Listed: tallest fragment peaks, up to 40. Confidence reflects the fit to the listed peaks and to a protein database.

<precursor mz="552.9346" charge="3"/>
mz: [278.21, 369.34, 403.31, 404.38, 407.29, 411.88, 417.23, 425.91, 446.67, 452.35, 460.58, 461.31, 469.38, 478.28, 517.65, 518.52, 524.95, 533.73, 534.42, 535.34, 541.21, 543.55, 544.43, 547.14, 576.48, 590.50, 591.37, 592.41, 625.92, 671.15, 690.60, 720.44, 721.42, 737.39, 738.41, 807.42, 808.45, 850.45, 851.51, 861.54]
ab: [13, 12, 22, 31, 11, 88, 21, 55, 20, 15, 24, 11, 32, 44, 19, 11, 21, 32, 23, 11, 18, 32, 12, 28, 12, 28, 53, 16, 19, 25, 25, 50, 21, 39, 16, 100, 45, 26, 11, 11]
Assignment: IGDHAENISELAEMK
Probability: 0.99
Mass error: -0.3 ppm; Explained intensity: 66%; Cleavages seen: 7 of 14; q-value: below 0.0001; Observed mass: 1655.782 Da; Order taken from the database: I1-N7, M14-K15
Matched peaks:
278.21 → y2
369.34 → b7^2
404.38 → y7^2
407.29 → y3
425.91 → b8^2
469.38 → b9^2
478.28 → y4
524.95 → b10-H2O^2
533.73 → b10^2
547.14 → precursor-H2O^3
590.50 → b11^2
591.37 → y5
592.41 → y5+i
625.92 → b12^2
690.60 → b13^2
720.44 → y6
721.42 → y6+i
737.39 → b7
738.41 → b7+i
807.42 → y7
808.45 → y7+i
850.45 → b8
851.51 → b8+i

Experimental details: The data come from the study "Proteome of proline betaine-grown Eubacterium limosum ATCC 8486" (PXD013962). In terms of species, the sample is from Eubacterium limosum. Protease used: trypsin. The experiment used Orbitrap Fusion as its mass spectrometer. Expect fragment mass errors of up to 0.5 m/z.